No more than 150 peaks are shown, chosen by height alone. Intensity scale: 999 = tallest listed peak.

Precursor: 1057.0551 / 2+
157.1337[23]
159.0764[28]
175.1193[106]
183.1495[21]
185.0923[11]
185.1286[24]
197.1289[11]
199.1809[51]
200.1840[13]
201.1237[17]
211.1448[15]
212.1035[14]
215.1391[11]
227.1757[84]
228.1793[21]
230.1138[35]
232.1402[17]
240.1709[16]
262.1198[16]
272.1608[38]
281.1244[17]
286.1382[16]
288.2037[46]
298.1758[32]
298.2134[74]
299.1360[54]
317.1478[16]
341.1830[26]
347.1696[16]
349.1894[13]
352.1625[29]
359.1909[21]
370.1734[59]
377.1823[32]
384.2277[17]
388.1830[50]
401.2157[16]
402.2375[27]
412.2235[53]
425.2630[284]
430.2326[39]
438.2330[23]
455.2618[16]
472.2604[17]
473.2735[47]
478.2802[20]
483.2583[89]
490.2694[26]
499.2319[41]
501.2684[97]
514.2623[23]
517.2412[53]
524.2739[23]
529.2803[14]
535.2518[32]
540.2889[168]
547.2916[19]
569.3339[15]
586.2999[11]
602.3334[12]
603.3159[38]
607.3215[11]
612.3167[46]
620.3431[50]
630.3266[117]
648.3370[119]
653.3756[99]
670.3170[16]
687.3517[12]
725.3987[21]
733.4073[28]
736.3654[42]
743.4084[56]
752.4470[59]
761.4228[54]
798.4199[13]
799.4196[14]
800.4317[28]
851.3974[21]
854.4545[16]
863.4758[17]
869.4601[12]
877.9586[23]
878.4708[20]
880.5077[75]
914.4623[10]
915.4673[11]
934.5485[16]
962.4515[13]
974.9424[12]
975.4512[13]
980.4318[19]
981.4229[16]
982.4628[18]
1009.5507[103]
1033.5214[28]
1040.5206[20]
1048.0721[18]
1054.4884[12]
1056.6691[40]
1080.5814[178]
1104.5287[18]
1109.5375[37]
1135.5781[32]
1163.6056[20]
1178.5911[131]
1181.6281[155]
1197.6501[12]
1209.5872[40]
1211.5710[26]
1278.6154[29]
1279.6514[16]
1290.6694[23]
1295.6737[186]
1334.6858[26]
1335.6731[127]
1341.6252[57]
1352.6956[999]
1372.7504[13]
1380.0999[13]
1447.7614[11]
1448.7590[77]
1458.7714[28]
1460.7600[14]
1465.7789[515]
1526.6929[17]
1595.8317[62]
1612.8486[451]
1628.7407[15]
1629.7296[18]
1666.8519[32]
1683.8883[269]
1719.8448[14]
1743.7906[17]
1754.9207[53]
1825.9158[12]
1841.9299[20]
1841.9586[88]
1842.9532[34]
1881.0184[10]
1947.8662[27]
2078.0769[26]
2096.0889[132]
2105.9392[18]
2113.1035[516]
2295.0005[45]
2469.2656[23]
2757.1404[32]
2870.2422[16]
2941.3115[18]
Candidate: TGISAAFLGNTAEQVIDHLR
Posterior probability: 0.99
Modifications: none
Chemical formula: C92H149N27O30
Matched intensity: 69%
Residues whose order the peaks leave open: T1-G2
Peak identities:
159.0764 → b2
175.1193 → y1
201.1237 → IS internal
212.1035 → SAA-H2O internal
230.1138 → SAA internal
272.1608 → b3
288.2037 → y2
341.1830 → b4-H2O
359.1909 → b4
377.1823 → SAAF internal
402.2375 → a5
412.2235 → b5-H2O
425.2630 → y3
430.2326 → b5
473.2735 → a6
483.2583 → b6-H2O
501.2684 → b6
540.2889 → y4
620.3431 → a7
630.3266 → b7-H2O
648.3370 → b7
653.3756 → y5
743.4084 → b8-H2O
752.4470 → y6
761.4228 → b8
798.4199 → y14-NH3 2+
800.4317 → b9-H2O
863.4758 → y7-NH3
869.4601 → y16-NH3 2+
877.9586 → y16 2+
880.5077 → y7
915.4673 → b10-NH3
1009.5507 → y8
1080.5814 → y9
1181.6281 → y10
1295.6737 → y11
1334.6858 → y12-H2O
1335.6731 → y12-NH3
1352.6956 → y12
1447.7614 → y13-H2O
1448.7590 → y13-NH3
1465.7789 → y13
1595.8317 → y14-NH3
1612.8486 → y14
1666.8519 → y15-NH3
1683.8883 → y15
1754.9207 → y16
1825.9158 → b18
1841.9586 → y17
1842.9532 → y17 M+1
2113.1035 → parent

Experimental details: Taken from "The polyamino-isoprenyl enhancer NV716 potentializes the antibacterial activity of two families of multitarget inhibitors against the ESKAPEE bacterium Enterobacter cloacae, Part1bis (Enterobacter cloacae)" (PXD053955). Species: Enterobacter cloacae. The study tests whether the membrane-permeabilizing enhancer NV716 lets oxadiazolone (OX) and cyclipostin/cyclophostin (CyC) inhibitors act on Enterobacter cloacae. It identifies their protein targets by click-chemistry activity-based protein profiling. Cultures were treated with alkyne probes iBPyneOX or CyC32yne plus NV716, or DMSO plus NV716 as the control. Biotin-clicked proteins were enriched on streptavidin and compared by label-free quantification. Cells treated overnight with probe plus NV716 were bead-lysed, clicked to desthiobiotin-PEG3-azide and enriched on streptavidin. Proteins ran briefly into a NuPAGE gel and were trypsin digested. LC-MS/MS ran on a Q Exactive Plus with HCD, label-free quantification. Sample conditions: strain: ATCC 23355; material: cell lysate; extract: streptavidin enrichment of click-labelled proteins. Digestion protease: trypsin. The mass spectrometer was Q Exactive Plus. Processing: isotope clusters collapsed and converted to charge 1; other peaks left as measured.